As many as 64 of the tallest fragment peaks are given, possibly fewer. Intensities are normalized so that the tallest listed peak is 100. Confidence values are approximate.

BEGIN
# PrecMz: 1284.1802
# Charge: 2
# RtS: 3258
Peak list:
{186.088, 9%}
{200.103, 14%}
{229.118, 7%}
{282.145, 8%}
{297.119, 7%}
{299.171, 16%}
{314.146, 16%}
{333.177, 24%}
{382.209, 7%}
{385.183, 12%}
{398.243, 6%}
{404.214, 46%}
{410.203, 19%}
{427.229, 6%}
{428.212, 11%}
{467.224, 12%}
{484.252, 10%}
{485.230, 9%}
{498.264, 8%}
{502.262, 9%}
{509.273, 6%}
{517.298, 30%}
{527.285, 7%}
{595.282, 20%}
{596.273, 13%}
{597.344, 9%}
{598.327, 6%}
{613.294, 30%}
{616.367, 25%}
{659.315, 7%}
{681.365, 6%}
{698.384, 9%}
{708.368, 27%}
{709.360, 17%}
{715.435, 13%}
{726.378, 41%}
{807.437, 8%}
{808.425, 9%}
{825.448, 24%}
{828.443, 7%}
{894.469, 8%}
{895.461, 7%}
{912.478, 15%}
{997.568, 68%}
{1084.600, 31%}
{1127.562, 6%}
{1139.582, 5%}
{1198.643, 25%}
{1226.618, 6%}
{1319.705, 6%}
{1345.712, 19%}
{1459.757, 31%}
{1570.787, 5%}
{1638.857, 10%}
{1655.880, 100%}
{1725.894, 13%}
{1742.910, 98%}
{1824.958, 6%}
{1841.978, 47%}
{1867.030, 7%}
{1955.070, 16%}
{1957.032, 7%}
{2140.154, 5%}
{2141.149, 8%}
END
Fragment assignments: 186.088 [int QG] | 200.103 [int AQ] | 229.118 [b2] | 282.145 [b3-H2O] | 299.171 [int VAQ] | 314.146 [int QGQ] | 333.177 [y3] | 382.209 [int PGQV] | 385.183 [int AQGQ] | 398.243 [int GQIV] | 404.214 [y4] | 410.203 [b4-H2O] | 427.229 [int QGQI] | 428.212 [b4] | 467.224 [b5-H2O] | 517.298 [y5] | 595.282 [b6-H2O] | 596.273 [b6-NH3] | 613.294 [b6] | 616.367 [y6] | 659.315 [int PVNFNS] | 698.384 [a7] | 708.368 [b7-H2O] | 709.360 [b7-H2O M+1] | 715.435 [y7] | 726.378 [b7] | 807.437 [b8-H2O] | 808.425 [b8-NH3] | 825.448 [b8] | 828.443 [y16++] | 894.469 [b9-H2O] | 895.461 [b9-H2O M+1] | 912.478 [b9] | 997.568 [y10] | 1084.600 [y11] | 1198.643 [y12] | 1345.712 [y13] | 1459.757 [y14] | 1570.787 [b15] | 1638.857 [y16-NH3] | 1655.880 [y16] | 1725.894 [y17-NH3] | 1742.910 [y17] | 1824.958 [y18-NH3] | 1841.978 [y18] | 1955.070 [y19] | 2140.154 [y21] | 2141.149 [y21 M+1]
Proposed peptides:
* EVAQGQIVSPVNFNSPGQVVIAGEK 99%
Molecular formula: C113H183N31O37
Error: +2.6 ppm
Share of listed intensity explained: 90%
Bonds covered: 16 of 24
Measured neutral mass: 2566.346 Da
Residues the ladder does not order: E1-V2, A3-Q4, G5-Q6, P10-V11, P16-Q18, G23-K25

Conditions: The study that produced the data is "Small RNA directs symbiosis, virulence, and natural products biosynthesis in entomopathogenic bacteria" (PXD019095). This one is from Photorhabdus laumondii. Digestion was done with trypsin. Data acquired on Q Exactive.